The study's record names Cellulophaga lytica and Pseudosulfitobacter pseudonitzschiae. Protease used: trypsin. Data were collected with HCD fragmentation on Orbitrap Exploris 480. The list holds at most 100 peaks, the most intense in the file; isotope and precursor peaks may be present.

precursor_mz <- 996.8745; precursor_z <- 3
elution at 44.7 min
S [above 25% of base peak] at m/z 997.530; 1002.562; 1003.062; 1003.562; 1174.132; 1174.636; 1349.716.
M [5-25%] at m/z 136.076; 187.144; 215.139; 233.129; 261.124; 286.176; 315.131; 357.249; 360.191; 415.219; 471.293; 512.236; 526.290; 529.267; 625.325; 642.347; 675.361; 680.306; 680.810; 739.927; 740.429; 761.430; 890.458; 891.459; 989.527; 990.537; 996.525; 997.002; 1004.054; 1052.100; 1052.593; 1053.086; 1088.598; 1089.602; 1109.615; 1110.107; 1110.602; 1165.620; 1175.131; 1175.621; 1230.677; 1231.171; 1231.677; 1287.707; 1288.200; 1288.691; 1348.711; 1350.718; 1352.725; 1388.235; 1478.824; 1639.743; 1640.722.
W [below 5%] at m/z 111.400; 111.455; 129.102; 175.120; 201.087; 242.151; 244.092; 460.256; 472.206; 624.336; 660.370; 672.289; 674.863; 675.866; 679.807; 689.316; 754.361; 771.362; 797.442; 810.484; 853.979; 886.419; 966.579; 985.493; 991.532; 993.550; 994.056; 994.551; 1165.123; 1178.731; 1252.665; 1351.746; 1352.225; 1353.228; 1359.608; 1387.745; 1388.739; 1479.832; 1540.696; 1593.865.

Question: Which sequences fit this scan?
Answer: TLAENLEDVPSLIDGQDVIRPLENPIK
Confidence in the match: high, 99%

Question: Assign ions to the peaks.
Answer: y18++ M+1 1003.06, y18++ 1002.56, y18++ M+2 1003.56, y21++ M+1 1174.64, y21++ 1174.13, y20++ M+1 1110.11, y20++ 1109.62, y21++ M+2 1175.13, y19++ M+1 1052.59, b2 215.14, a2 187.14, y19++ 1052.10, y23++ M+1 1288.20, y22++ M+1 1231.17, y20++ M+2 1110.60, b5-NH3 512.24, y13++ 739.93, b3 286.18, y4 471.29, y22++ 1230.68, y23++ 1287.71, y19++ M+2 1053.09, y21-NH3++ 1165.62, y3 357.25, internal PSLID 526.29, b6-NH3 625.33, y13 1478.82, internal AEN 315.13, y23++ M+2 1288.69, y24++ M+1 1352.73, y22++ M+2 1231.68, b6 642.35, y13++ M+1 740.43, y25++ M+1 1388.24, b5 529.27, b4 415.22, b8 886.42, y21-H2O++ 1165.12, y7 810.48, y15++ 853.98, y14++ 797.44, y25++ M+2 1388.74, y25++ 1387.75, internal EN 244.09, y24++ M+2 1353.23, y18-H2O++ M+2 994.55, internal NLED 472.21, internal AE 201.09, y1-H2O 129.10, y18-H2O++ 993.55, b7-NH3 754.36, y10 1178.73, y13 M+1 1479.83, b6-H2O 624.34, y24++ 1352.23, y8 966.58, y14 1593.87, y18-H2O++ M+1 994.06, b9 985.49
Probably mixed in: LQYFDHEINESYVPYVVETSIGLDR [z=3] - y1 175.12, b2 242.15, y4 460.26, y6 660.37, y8 890.46, y9 989.53, y10 1088.60, y12 1348.71